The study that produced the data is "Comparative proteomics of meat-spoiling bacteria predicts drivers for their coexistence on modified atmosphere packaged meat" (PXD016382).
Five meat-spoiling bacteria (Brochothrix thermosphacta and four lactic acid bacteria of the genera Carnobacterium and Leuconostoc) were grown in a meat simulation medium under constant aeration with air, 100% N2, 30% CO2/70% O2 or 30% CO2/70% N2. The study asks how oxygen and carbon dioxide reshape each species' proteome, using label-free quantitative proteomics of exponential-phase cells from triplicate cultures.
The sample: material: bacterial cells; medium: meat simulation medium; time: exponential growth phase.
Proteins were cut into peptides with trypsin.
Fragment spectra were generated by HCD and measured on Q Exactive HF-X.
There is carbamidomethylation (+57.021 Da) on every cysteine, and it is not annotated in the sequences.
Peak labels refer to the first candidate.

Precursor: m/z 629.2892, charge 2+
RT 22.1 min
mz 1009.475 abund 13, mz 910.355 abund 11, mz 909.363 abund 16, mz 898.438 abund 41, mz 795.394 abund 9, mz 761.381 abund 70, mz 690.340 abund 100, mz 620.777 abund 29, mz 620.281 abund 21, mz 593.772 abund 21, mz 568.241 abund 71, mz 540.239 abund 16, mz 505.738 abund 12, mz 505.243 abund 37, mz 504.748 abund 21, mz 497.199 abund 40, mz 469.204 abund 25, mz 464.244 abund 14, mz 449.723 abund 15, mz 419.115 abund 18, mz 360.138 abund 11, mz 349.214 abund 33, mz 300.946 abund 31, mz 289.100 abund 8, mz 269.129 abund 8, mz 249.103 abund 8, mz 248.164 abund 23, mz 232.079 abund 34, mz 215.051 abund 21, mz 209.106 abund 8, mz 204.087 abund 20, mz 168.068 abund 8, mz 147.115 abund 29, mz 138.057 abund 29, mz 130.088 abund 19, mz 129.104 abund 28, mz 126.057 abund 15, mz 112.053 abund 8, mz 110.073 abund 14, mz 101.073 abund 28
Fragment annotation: y1 = 147.115; y2 = 248.164; y3 = 349.214; y4 = 464.244; y6 = 690.340; y7 = 761.381; y8 = 898.438; y8(2+) = 449.723; y10(2+) = 593.772; b2 = 232.079; b3 = 360.138; b4 = 497.199; b5 = 568.241; b8 = 909.363; y1-H2O = 129.104; y1-NH3 = 130.088; y9-NH3 = 1009.475; y9-H2O(2+) = 504.748; y9-NH3(2+) = 505.243; a4 = 469.204; a5 = 540.239; parent-H2O(2+) = 620.281; parent-NH3(2+) = 620.777; int. HA = 209.106; int. CQ = 289.100; immonium Q = 101.073; immonium H = 110.073
Top hit: ACQHAPEDTTK, probability 99%
Mods: only the fixed ones | Monoisotopic mass: 1256.5456 Da | Bond coverage: 9 of 10 | Source protein: Transcription repressor NadR (CKN69_07945, A0A2R7ZZI5) | Species: Carnobacterium divergens | Neutral mass: 1256.564 Da | Order not shown by the fragments: P6-E7